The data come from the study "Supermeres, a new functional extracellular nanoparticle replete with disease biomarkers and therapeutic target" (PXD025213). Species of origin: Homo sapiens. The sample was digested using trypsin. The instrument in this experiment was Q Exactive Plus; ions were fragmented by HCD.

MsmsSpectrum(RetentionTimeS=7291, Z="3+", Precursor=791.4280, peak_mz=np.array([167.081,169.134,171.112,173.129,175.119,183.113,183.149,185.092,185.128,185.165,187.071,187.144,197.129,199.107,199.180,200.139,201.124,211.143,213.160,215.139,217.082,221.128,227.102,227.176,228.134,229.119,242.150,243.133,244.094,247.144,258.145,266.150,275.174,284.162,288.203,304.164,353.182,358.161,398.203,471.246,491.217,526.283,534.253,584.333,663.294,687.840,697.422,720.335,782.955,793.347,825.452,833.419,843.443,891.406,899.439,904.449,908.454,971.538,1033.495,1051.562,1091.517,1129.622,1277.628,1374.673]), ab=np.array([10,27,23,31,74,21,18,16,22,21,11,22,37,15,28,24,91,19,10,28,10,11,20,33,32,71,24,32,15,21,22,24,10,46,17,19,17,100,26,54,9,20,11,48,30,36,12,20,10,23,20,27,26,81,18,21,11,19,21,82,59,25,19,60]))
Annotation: y1 at 175.119, y2 at 304.164, y4 at 534.253, y5 at 663.294, y7 at 891.406, y9 at 1091.517, y11 at 1277.628, y12 at 1374.673, y12^2+ at 687.840, b2 at 229.119, b3 at 358.161, b4 at 471.246, b5 at 584.333, b6 at 697.422, a2 at 201.124, internal PS-18 at 167.081, internal LP-28 at 183.149, internal PS at 185.092, internal LV-28 at 185.165, internal TL-28 at 187.144, internal TL-18 at 197.129, internal IL-28 at 199.180, internal LP at 211.143, internal LV at 213.160, internal TL at 215.139, internal IL at 227.176, internal LE at 243.133, internal PSV-18 at 266.150, internal PSV at 284.162
Candidate sequences:
1. DLEILISTLPSVSLVEETEER (0.99)
Formula: C103H174N24O39 | Precursor mass error: +10.6 ppm | Explained intensity: 60% | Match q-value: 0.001 | Species: Homo sapiens | Precursor neutral mass: 2371.262 Da